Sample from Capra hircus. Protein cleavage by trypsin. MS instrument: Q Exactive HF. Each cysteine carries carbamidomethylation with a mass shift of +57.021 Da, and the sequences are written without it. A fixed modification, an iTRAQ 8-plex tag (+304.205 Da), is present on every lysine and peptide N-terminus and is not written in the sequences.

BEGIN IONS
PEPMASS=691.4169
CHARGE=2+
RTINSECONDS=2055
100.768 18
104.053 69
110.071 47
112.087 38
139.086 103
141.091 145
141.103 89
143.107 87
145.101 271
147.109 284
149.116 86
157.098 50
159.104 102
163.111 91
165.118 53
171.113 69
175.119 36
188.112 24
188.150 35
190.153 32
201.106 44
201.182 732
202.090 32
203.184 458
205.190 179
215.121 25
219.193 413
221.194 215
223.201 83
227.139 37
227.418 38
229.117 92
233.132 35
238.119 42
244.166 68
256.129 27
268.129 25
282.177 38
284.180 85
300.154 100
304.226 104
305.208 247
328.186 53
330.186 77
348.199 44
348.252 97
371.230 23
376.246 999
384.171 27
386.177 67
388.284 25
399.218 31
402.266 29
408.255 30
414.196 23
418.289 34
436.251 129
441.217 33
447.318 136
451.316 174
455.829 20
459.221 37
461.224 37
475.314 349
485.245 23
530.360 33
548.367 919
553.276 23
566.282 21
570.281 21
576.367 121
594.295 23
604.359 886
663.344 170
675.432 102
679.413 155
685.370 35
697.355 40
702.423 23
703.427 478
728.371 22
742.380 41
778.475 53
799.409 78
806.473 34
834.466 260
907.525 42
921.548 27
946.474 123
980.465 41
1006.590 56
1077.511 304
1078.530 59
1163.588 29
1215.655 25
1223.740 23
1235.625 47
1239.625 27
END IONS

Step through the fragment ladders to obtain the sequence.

The uncharged mass of the precursor at m/z 691.4169 (2+) is 1380.819 Da.

y-ion ladder, read starting at the C-terminus, from H2O plus a proton (19.018):
y1 451.316: +432.298 = K(+304.21)
y2 548.367: +97.051 = P
y3 679.413: +131.046 = M
y4 778.475: +99.062 = V
y5 907.525: +129.050 = E
y6 1006.590: +99.065 = V
Last y ion to MH+: 375.24 = A with the terminal +304.21

b ions read from the N-terminal end; the starting point is a proton (1.007):
b1 376.246: +375.239 = A with the terminal +304.21
b2 475.314: +99.068 = V
b3 604.359: +129.045 = E
b4 703.427: +99.068 = V
b5 834.466: +131.039 = M
Step from the last b ion to MH+ less water: 529.35 = a gap (could be K(+304.21) + P, in either order)

Match: AVEVMPK, calculated mass 1380.826 Da.

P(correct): 99%
Peaks accounted for: 104.053 is M immonium | 229.117 is internal VE | 328.186 is internal VEV | 348.252 is a1 | 376.246 is b1 | 447.318 is a2 | 451.316 is y1 | 475.314 is b2 | 530.360 is y2-H2O | 548.367 is y2 | 576.367 is a3 | 604.359 is b3 | 675.432 is a4 | 679.413 is y3 | 703.427 is b4 | 778.475 is y4 | 806.473 is a5 | 834.466 is b5 | 907.525 is y5 | 1006.590 is y6